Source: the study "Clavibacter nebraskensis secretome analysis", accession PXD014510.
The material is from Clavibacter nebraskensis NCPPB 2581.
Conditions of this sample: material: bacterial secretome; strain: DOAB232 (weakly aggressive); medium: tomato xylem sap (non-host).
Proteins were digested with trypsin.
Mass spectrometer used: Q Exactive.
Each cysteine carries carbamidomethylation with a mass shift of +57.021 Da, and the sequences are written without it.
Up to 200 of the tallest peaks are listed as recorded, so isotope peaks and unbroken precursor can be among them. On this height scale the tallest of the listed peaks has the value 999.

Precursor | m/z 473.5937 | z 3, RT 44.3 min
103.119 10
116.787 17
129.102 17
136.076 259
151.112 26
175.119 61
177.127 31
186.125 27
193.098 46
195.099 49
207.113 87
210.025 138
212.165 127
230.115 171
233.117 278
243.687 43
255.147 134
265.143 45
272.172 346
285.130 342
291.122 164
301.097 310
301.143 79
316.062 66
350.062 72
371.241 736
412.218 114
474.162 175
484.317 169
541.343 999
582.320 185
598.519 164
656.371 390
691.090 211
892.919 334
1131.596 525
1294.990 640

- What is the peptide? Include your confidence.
  TQVTIGYDGLVPR, confident, 99%

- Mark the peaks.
  y1 = 175.12, y2 = 272.17, y3 = 371.24, y3^2 = 186.13, y4 = 484.32, y5 = 541.34, y6 = 656.37, b2 = 230.12, y2-NH3 = 255.15, b4-H2O = 412.22, b6-H2O = 582.32, imm(Y) = 136.08